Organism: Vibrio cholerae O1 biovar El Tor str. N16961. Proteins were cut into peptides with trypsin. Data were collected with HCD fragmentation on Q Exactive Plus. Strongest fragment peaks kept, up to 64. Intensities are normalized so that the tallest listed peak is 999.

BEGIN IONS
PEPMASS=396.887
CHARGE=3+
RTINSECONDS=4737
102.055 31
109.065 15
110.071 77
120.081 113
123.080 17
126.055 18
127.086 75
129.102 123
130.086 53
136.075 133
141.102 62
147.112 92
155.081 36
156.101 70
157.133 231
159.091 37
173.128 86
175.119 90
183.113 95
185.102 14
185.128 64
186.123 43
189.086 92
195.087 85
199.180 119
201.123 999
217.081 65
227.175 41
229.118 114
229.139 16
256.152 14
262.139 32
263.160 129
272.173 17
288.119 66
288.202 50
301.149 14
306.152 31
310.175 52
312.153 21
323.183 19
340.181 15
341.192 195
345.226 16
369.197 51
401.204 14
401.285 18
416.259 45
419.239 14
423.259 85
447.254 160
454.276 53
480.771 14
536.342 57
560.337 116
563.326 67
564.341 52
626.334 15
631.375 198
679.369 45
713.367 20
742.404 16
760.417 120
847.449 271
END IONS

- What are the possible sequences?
  DIISEALGKDK
Posterior probability: 0.99
Not ruled out: none found

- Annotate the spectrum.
  immonium E 102.06, y1-H2O 129.10, y1-NH3 130.09, y1 147.11, internal AL-CO 157.13, internal AL 185.13, internal GK 186.12, internal SE-CO 189.09, internal II-CO 199.18, a2 201.12, internal SE 217.08, internal II 227.18, b2 229.12, y2 262.14, internal SEA 288.12, internal GKD 301.15, internal ISEA 401.20, y4 447.25, y9 2+ 480.77, y5 560.34, y6 631.38, y7 760.42, y8 847.45

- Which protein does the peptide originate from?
  Protein translocase subunit SecD (secD, Q9KTY7), residues 89 to 99.

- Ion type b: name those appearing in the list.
  b2.